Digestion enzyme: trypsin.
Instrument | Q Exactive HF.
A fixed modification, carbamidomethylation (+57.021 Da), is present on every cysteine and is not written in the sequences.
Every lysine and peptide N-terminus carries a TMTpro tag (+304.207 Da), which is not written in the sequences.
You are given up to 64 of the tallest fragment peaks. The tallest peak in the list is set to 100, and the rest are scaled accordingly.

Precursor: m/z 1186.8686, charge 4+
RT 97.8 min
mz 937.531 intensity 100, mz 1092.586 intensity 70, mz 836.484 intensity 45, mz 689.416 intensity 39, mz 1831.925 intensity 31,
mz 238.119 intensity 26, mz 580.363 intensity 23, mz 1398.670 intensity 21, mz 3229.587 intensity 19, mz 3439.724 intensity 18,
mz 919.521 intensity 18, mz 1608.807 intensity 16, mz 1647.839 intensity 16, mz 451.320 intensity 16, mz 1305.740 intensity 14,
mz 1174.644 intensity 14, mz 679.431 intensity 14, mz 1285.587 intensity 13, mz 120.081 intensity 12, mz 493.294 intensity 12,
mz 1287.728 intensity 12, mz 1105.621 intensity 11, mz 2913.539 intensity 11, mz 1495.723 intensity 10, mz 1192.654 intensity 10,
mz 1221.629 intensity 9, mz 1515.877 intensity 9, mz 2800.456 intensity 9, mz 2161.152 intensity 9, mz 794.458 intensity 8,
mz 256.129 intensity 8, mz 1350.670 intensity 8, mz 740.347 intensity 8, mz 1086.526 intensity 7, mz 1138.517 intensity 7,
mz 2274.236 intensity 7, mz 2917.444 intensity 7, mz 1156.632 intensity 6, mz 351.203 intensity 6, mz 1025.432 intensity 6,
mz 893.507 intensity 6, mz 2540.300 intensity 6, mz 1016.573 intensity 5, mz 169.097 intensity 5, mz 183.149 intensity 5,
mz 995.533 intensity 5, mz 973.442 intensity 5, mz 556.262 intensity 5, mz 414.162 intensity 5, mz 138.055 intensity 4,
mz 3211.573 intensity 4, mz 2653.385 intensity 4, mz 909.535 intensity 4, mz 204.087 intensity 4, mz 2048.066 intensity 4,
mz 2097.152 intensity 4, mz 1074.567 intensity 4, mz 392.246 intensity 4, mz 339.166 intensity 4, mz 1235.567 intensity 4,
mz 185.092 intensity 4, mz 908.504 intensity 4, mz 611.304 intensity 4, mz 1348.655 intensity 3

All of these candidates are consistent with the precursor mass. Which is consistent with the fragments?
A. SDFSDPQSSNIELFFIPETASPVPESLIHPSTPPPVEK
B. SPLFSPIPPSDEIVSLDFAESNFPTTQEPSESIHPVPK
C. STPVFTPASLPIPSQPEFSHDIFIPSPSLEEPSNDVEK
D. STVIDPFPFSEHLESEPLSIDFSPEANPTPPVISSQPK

C

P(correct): 99%
Ion assignments:
* 937.53 = b_6
* 1092.59 = y_7
* 836.48 = b_5
* 689.42 = b_4
* 1831.93 = y_14
* 238.12 = internal PAS-H2O
* 580.36 = y_2
* 3229.59 = y_26
* 3439.72 = y_28
* 919.52 = b_6-H2O
* 1647.84 = y_12
* 451.32 = y_1
* 1305.74 = b_10
* 1174.64 = b_9-H2O
* 679.43 = y_3
* 120.08 = imm(F)
* 493.29 = b_2
* 1287.73 = b_10-H2O
* 1105.62 = b_8
* 2913.54 = b_24
* 1192.65 = b_9
* 1221.63 = y_8
* 1515.88 = b_12
* 2800.46 = b_23
* 794.46 = y_4
* 256.13 = internal PAS
* 1350.67 = y_9
* 2917.44 = y_23
* 2540.30 = b_21
* 1016.57 = b_7-H2O
* 169.10 = internal PA
* 995.53 = y_6
* 556.26 = internal PSLEE
* 414.16 = internal PSND
* 3211.57 = y_26-H2O
* 2653.39 = b_22
* 909.54 = a_6
* 1074.57 = y_7-H2O
* 392.25 = b_1
* 185.09 = internal PS
* 908.50 = y_5
* 611.30 = internal PSPSLE